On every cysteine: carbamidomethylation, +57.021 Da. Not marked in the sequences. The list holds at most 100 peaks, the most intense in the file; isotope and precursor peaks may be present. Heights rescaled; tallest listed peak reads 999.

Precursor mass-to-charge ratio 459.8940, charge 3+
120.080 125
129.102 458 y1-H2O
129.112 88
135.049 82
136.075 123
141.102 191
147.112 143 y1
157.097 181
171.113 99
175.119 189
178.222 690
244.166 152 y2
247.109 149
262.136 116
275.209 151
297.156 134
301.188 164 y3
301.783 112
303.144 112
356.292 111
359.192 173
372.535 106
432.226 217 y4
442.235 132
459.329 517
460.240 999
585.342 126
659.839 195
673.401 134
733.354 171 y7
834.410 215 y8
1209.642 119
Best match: DK[GG]SVTDSVMGPK
Match probability: 99%
Molecular formula: C56H96N16O22S | Bond coverage: 6 of 11 | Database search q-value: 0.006 | Organism: Homo sapiens | Precursor neutral mass: 1376.660 Da | Order taken from the database: D1-V4, D6-V8

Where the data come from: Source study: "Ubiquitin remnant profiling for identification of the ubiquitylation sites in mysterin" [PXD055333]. This one is from Homo sapiens. Recorded for this sample: strain: HEK293T; material: cells; genotype: mysterin RING finger and ATPase mutant (H4014N/K2426A/K2775A) overexpression; extract: K-ε-GG ubiquitin remnant peptide enrichment. Proteins were subjected to digestion with trypsin. Tandem mass spectra were obtained on Orbitrap Fusion Lumos by means of HCD fragmentation.